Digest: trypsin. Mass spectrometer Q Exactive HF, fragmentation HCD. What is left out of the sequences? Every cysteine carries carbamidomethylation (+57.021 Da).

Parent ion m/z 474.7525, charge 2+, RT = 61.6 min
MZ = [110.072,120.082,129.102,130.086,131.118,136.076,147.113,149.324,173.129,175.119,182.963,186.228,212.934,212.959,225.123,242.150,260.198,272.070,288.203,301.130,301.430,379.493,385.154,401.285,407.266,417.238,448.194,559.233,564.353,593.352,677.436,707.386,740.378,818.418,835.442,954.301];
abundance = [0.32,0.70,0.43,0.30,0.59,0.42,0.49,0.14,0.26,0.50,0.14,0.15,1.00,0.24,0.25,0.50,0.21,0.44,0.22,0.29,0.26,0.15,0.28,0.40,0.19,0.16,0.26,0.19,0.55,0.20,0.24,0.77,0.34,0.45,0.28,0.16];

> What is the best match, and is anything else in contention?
{"[-17.0265]-QCIYIIR": "99%"}

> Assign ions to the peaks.
136.076: Imm-Y, 175.119: y1+, 272.070: b2+, 288.203: y2+, 385.154: b3+, 401.285: y3+, 564.353: y4+, 677.436: y5+

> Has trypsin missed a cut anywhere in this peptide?
Missed cleavages: none.

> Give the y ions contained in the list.
y1, y2, y3, y4 and y5.

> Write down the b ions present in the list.
b2 and b3.

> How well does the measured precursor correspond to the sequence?
The calculated value is m/z 474.7522, and the resulting error is +0.6 ppm.